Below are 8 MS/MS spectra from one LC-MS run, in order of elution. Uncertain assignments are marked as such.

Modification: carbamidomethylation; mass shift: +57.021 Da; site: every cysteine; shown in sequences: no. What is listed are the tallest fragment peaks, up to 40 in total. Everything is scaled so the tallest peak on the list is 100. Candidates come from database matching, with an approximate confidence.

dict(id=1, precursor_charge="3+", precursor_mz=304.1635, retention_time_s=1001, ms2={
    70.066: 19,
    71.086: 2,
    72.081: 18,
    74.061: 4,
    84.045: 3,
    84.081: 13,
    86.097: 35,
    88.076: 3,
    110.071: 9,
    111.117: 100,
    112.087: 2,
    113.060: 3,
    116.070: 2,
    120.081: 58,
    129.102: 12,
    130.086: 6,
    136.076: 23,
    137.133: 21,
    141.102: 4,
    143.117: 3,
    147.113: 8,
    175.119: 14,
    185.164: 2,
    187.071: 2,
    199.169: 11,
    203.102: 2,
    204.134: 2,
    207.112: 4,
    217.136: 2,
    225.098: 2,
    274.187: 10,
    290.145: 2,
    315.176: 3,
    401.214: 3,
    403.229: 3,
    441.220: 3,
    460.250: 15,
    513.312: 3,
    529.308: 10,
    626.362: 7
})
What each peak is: none
Best match: no confident match
Neutral mass: 909.469 Da

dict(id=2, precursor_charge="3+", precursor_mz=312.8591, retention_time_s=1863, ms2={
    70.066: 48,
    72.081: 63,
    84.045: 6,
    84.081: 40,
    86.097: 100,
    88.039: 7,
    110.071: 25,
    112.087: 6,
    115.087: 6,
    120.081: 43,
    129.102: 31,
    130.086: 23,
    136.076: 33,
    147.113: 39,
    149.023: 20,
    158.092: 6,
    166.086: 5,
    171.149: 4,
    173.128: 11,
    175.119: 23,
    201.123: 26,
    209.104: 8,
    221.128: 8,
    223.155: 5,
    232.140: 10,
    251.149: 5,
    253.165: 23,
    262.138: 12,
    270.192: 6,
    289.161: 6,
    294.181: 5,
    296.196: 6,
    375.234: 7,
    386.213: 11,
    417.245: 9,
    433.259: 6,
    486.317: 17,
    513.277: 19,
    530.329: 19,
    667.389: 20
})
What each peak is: 175.119 = y1 +R; 417.245 = y3 +LE; 530.329 = y4 +L; 667.389 = y5 +H; 158.092 = y1-NH3; 171.149 = a2; 72.081 = imm V; 84.045 = imm E-H2O; 86.097 = imm L/I; 110.071 = imm H; 112.087 = imm R-NH3
Best match: VVAHLLER, probability 80% / something else, probability 20%
Neutral mass: 935.555 Da

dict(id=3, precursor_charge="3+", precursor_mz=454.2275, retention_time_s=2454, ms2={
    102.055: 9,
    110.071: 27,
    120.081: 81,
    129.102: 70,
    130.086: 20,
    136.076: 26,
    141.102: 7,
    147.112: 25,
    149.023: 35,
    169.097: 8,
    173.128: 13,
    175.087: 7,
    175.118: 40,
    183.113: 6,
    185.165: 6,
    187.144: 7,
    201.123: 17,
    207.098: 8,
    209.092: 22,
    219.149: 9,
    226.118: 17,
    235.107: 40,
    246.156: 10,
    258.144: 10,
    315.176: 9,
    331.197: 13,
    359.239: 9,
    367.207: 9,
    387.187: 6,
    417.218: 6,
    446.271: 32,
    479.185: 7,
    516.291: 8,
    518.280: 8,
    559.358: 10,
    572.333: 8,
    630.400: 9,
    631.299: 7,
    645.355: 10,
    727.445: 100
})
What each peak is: none
Best match: none found
Neutral mass: 1359.661 Da

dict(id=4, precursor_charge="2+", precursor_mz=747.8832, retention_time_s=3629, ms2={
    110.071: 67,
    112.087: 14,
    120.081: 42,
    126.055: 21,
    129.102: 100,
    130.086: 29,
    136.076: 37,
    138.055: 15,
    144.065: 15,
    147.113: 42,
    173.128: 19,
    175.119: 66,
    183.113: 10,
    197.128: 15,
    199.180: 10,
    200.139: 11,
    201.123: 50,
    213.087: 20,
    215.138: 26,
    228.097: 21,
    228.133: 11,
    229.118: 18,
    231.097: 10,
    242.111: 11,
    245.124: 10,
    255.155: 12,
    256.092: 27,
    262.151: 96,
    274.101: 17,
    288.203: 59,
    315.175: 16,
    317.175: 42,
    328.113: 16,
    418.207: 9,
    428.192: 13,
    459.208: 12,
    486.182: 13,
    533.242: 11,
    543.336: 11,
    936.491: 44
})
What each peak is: 147.113 = y1 +K; 936.491 = y10; 129.102 = y1-H2O; 130.086 = y1-NH3; 242.111 = b3-H2O; 428.192 = b4-H2O; 110.071 = imm H
Best match: ASTWIPSGPGHGISK, probability 60% / something else, probability 40%
Neutral mass: 1493.752 Da

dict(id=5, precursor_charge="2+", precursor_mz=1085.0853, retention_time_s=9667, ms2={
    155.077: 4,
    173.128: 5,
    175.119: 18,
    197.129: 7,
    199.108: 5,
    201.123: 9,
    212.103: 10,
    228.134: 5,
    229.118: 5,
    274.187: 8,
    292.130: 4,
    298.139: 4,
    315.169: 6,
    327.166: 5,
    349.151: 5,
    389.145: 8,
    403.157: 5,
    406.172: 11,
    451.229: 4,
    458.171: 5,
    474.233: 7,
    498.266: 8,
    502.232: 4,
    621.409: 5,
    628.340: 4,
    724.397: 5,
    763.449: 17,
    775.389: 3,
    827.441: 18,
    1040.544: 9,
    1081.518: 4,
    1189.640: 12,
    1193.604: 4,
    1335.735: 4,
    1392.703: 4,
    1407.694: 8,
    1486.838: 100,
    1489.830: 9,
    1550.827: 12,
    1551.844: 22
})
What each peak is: none
Best match: no confident match
Neutral mass: 2168.156 Da

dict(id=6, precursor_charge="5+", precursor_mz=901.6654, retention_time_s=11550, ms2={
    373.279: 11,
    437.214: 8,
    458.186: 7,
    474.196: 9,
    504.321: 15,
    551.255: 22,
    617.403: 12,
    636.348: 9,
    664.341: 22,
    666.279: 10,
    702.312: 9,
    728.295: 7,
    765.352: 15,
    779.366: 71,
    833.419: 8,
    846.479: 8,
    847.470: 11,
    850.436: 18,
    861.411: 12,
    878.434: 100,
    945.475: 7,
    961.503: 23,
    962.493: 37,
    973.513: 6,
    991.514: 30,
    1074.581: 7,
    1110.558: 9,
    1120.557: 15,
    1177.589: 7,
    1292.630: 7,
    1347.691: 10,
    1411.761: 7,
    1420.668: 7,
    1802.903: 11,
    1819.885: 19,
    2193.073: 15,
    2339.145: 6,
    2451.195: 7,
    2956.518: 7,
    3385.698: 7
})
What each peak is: none
Best match: not identified
Neutral mass: 4503.291 Da

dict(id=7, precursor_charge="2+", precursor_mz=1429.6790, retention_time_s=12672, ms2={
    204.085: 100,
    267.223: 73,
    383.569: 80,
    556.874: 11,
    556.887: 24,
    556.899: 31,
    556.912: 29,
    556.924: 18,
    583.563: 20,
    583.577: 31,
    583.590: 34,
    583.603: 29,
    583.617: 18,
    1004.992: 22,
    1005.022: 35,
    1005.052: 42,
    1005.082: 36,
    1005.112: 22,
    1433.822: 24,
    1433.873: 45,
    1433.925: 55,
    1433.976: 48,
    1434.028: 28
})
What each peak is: none
Best match: none found
Neutral mass: 2857.343 Da

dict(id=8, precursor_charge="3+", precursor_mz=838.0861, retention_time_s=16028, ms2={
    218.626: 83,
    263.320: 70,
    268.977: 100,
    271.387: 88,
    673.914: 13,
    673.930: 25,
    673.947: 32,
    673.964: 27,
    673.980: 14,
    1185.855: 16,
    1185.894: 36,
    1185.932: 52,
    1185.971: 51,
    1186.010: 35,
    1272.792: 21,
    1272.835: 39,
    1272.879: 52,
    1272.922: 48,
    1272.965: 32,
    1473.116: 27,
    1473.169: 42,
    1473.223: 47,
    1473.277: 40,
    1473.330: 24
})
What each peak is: none
Best match: no reliable match
Neutral mass: 2511.236 Da

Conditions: Species sampled: Schistosoma mansoni. Sample details: material: male head; time: adult, 45 days after mouse infection; sex: male. Proteolysis was carried out with trypsin.